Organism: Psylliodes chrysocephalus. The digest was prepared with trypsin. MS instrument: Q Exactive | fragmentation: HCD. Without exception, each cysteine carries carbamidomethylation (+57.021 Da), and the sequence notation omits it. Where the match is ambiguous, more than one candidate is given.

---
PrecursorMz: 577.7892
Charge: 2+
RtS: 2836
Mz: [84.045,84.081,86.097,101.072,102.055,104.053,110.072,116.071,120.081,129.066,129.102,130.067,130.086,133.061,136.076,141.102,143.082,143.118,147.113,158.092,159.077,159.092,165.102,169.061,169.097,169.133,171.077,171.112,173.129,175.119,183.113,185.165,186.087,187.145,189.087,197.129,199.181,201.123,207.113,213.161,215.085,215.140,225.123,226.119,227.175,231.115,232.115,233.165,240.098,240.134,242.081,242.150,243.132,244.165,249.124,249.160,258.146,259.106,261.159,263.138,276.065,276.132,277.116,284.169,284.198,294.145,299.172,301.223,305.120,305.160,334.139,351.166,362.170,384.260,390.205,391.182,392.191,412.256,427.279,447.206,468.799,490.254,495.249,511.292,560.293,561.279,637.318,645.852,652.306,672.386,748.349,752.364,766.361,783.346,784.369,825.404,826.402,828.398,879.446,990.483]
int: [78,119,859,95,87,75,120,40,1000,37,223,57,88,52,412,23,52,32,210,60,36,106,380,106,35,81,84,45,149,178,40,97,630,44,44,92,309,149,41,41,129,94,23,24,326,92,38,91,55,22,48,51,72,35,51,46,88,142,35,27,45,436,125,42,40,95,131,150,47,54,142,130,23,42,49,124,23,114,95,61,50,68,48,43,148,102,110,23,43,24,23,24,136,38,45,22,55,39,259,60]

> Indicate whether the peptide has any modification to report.
No modification to report.

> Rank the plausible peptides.
FQIEFVDEK
Conf.: near certain

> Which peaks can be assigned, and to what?
84.045: Imm-E-H2O | 84.081: Imm-K-NH3 | 86.097: Imm-L/I | 101.072: Imm-Q | 102.055: Imm-E | 120.081: Imm-F | 129.102: y1-H2O | 130.086: y1-NH3 | 147.113: y1 | 258.146: y2-H2O | 259.106: b2-NH3 | 276.132: b2 | 362.170: internal FVD | 391.182: y3 | 490.254: y4 | 495.249: y8-H2O^2 | 637.318: y5 | 748.349: y6-H2O | 766.361: y6 | 879.446: y7 | 990.483: y8-NH3

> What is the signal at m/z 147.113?
The identity of the m/z 147.113 peak is y1: the last residue (K), charge 1+.

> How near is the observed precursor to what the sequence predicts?
Since the calculated m/z is 577.7900, the error works out to -1.5 ppm.

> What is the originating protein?
Tudor domain-containing protein (PSYICH_LOCUS5422, A0A9P0CR83), residues 1791 to 1799.